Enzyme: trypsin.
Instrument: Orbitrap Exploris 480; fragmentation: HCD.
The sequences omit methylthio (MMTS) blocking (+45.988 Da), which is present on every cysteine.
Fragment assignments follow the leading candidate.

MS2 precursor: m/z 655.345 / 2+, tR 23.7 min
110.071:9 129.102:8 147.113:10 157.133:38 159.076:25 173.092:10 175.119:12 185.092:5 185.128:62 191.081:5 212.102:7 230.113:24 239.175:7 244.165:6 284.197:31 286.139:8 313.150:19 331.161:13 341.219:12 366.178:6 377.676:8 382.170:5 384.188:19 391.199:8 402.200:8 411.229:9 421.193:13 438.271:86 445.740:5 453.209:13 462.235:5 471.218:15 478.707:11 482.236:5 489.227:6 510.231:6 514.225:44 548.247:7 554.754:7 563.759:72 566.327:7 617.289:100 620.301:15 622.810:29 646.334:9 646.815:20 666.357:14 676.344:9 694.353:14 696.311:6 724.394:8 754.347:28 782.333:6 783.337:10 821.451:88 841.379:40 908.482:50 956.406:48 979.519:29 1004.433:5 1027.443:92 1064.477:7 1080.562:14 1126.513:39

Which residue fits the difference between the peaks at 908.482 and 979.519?
A gap of 71.037 fits alanine (A), residue mass 71.037.

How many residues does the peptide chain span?
Residue count: 15.

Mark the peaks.
147.113 y1 +K; 244.165 y2 +P; 341.219 y3 +P; 438.271 y4 +P; 566.327 y6 +GA; 724.394 y8 +SA; 821.451 y9 +P; 411.229 y9 2+; 908.482 y10 +S; 979.519 y11 +A; 1080.562 y12 +T; 159.076 b2 +TG; 230.113 b3 +A; 331.161 b4 +T; 402.200 b5 +A; 489.227 b6 +S; 129.102 y1-H2O; 445.740 y10-H2O 2+; 212.102 b3-H2O; 313.150 b4-H2O; 384.188 b5-H2O; 471.218 b6-H2O; 646.334 p-H2O 2+

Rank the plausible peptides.
#1 TGATASPSAGAPPPK, 99%

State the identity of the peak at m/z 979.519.
The ion y11 accounts for m/z 979.519: the last 11 residues (ASPSAGAPPPK), charge 1+.

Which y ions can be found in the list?
y1, y2, y3, y4, y6, y8, y9, y10, y11 and y12.